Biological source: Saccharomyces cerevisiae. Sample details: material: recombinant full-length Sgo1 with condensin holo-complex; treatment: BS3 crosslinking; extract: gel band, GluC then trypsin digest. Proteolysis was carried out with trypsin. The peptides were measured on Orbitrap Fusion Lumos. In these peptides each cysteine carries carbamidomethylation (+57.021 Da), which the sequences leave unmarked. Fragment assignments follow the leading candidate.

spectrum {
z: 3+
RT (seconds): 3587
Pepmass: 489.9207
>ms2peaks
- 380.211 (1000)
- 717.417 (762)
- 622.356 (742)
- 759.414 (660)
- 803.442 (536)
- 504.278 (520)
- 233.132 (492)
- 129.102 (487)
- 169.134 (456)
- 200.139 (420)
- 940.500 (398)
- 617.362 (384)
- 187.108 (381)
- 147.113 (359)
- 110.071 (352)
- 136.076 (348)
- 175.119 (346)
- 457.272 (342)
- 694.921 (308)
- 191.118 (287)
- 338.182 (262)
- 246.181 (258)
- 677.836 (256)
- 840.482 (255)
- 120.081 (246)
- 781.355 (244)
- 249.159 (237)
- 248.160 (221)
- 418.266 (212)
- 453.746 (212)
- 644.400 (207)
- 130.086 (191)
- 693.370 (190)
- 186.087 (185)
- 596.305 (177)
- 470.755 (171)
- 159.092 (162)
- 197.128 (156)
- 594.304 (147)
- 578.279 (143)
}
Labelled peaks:
* 175.119 = y1 +R
* 504.278 = y4 +SLE
* 617.362 = y5 +I
* 803.442 = y6 +W
* 940.500 = y7 +H
* 470.755 = y7^2+
* 596.305 = y9^2+ +NH
* 677.836 = y10^2+ +Y
* 249.159 = a2
* 110.071 = imm H
* 136.076 = imm Y
* 159.092 = imm W
Possible identities:
* LYNHHWISLER [confident, 99%]
PTMs: none
Formula: C68H98N20O17
Monoisotopic mass: 1466.7419 Da
Precursor mass error: -1.1 ppm
Explained intensity: 28%
Cleavages seen: 7 of 10
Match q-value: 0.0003
Taxon: Saccharomyces cerevisiae
Order not shown by the fragments: N3-H4, S8-E10